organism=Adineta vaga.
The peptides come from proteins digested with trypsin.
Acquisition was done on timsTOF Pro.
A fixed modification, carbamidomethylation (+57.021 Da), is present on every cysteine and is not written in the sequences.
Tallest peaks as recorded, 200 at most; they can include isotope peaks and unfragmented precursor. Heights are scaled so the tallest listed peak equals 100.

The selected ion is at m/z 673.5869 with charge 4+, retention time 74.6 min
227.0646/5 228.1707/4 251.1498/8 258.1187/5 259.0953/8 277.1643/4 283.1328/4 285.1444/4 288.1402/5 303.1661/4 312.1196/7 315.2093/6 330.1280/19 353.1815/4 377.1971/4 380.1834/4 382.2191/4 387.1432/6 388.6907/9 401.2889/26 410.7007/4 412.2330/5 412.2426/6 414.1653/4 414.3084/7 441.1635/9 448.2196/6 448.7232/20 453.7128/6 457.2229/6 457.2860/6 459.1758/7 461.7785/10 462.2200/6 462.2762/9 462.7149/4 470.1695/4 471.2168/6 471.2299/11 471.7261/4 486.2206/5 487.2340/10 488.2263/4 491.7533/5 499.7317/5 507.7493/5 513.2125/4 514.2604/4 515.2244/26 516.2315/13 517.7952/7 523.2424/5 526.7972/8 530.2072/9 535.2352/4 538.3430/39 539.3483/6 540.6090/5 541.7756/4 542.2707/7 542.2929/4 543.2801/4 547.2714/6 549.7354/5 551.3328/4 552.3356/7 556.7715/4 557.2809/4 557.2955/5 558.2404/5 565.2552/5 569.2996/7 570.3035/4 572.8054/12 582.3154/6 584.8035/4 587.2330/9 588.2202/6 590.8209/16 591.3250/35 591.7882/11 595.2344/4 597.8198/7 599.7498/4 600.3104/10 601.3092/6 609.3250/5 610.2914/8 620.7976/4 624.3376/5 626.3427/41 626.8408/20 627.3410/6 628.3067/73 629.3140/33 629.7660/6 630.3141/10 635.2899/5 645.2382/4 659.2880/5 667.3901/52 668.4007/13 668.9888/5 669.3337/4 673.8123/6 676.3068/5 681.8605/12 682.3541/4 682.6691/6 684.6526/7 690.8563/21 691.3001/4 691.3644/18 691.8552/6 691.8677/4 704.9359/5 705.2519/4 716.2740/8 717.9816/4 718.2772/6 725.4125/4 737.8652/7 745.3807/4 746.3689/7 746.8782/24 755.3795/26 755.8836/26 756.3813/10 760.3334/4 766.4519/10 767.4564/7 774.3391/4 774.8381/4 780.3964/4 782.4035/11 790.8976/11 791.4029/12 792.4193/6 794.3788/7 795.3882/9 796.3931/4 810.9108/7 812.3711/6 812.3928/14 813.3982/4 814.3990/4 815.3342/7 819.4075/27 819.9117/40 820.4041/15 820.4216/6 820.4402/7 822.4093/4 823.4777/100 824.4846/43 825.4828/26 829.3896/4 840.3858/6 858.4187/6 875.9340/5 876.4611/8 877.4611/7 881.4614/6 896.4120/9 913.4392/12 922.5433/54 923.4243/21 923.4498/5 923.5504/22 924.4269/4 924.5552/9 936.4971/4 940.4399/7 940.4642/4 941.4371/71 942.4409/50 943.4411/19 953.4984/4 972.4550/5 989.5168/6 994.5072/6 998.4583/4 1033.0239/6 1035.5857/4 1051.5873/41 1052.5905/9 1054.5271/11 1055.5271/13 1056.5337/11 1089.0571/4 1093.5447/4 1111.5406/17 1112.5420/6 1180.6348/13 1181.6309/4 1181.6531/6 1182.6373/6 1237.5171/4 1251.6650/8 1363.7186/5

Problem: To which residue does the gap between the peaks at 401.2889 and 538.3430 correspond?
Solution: The distance between the peaks is 137.0541, which fits the residue mass of histidine (H), 137.0589.

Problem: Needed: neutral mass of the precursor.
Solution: It is 2690.318 Da, since (m/z − 1.00728) × 4 gives that value.

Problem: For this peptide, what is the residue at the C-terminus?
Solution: Arginine [R].

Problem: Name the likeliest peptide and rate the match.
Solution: TFEHLPSEIGAEEAEEVGVEHLLR (0.99)

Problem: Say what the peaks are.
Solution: [(251.15, "int HL"), (258.12, "b4++"), (312.12, "int AEE-H2O"), (330.13, "int AEE"), (401.29, "y3"), (412.24, "y7++"), (461.78, "y8++"), (462.22, "b8-H2O++"), (462.28, "y8++ isotope"), (471.22, "b8++"), (515.22, "b4"), (516.23, "b4 isotope"), (538.34, "y4"), (539.35, "y4 isotope"), (547.27, "b10-H2O++"), (582.32, "y10-NH3++"), (590.82, "y10++"), (591.79, "b11++"), (600.31, "a5"), (601.31, "a5 isotope"), (610.29, "b5-H2O"), (626.34, "y11++"), (626.84, "y11++ isotope"), (627.34, "y11++ 2nd isotope"), (628.31, "b5"), (629.31, "b5 isotope"), (630.31, "b5 2nd isotope"), (667.39, "y5"), (669.33, "p-NH3++++"), (681.86, "y12-H2O++"), (690.86, "y12++"), (691.36, "y12++ isotope"), (691.87, "y12++ 2nd isotope"), (746.37, "y13-H2O++"), (746.88, "y13-NH3++"), (755.38, "y13++"), (755.88, "y13++ isotope"), (756.38, "y13++ 2nd isotope"), (766.45, "y6"), (767.46, "y6 isotope"), (790.90, "y14++"), (791.40, "y14++ isotope"), (794.38, "b7-H2O"), (812.39, "b7"), (813.40, "b7 isotope"), (814.40, "b7 2nd isotope"), (819.41, "y15++"), (819.91, "y15++ isotope"), (823.48, "y7"), (824.48, "y7 isotope"), (825.48, "y7 2nd isotope"), (913.44, "a8"), (922.54, "y8"), (923.42, "b8-H2O"), (923.55, "y8 isotope"), (924.43, "b8-H2O isotope"), (924.56, "y8 2nd isotope"), (940.46, "y17++"), (941.44, "b8"), (942.44, "b8 isotope"), (943.44, "b8 2nd isotope"), (1051.59, "y9"), (1052.59, "y9 isotope"), (1054.53, "b9"), (1055.53, "b9 isotope"), (1056.53, "b9 2nd isotope"), (1089.06, "y20++"), (1093.54, "b10-H2O"), (1111.54, "b10"), (1112.54, "b10 isotope"), (1180.63, "y10"), (1181.63, "y10 isotope"), (1251.67, "y11")]

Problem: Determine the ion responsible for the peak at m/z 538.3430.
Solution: It is y4 at m/z 538.3430: the last 4 residues (HLLR), charge 1+.

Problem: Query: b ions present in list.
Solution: b4, b5, b7, b8, b9, b10 and b11.

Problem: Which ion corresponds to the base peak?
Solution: m/z 823.4777 is y7: the last 7 residues (GVEHLLR), charge 1+.

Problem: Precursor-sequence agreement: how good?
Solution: Computed m/z 673.5870, giving -0.1 ppm error.